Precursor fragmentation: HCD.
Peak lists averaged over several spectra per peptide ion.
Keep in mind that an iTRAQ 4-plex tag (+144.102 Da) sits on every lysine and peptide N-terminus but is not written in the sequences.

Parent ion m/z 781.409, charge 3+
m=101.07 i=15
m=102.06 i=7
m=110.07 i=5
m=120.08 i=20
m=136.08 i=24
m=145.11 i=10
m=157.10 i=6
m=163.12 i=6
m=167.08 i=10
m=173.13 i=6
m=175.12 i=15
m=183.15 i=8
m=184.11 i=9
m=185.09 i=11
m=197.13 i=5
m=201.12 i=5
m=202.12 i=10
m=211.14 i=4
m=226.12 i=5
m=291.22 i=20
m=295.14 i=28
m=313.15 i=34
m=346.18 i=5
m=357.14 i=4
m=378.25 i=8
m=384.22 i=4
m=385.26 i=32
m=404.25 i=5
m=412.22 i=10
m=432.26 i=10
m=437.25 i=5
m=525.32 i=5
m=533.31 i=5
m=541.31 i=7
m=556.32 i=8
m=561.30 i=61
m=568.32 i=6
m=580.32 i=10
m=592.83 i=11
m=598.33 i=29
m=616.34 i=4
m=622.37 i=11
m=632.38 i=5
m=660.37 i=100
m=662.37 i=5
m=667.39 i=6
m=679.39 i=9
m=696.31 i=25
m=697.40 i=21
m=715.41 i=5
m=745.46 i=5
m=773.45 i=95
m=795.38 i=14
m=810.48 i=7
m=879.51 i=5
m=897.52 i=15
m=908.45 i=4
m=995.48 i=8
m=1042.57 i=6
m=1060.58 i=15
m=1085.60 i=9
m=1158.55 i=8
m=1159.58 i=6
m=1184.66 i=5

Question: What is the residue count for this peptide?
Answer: 20 amino acid residues.

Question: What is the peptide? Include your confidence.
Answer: SSLEVLPSQVYSLVGSS(+79.97)PLR
Confidence: high
Runners-up: SSLEVLPSQVYSLVGS(+79.97)SPLR (very low)
The peaks do not settle the modification site.

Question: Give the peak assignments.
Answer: 660.37 is b_5, 773.45 is b_6, 561.30 is b_4, 313.15 is int PSQ, 385.26 is y_3, 598.33 is y_6-98, 295.14 is int PSQ-18, 696.31 is y_6, 136.08 is imm(Y), 697.40 is y_7-98, 897.52 is y_9-98, 175.12 is y_1, 101.07 is imm(Q), 1060.58 is y_10-98, 795.38 is y_7, 185.09 is int PS, 412.22 is int PSQV, 167.08 is int PS-18, 432.26 is b_3, 145.11 is whole tag, 580.32 is y_11-98^2, 1085.60 is b_9, 1158.55 is y_10, 995.48 is y_9, 183.15 is int LP-28, 810.48 is y_8-98, 541.31 is y_5-98, 102.06 is imm(E), 1159.58 is y_10 iso1, 157.10 is int VG, 173.13 is int SL-28, 632.38 is a_5, 745.46 is a_6, 201.12 is int SL, 533.31 is a_4, 1184.66 is b_10, 211.14 is int LP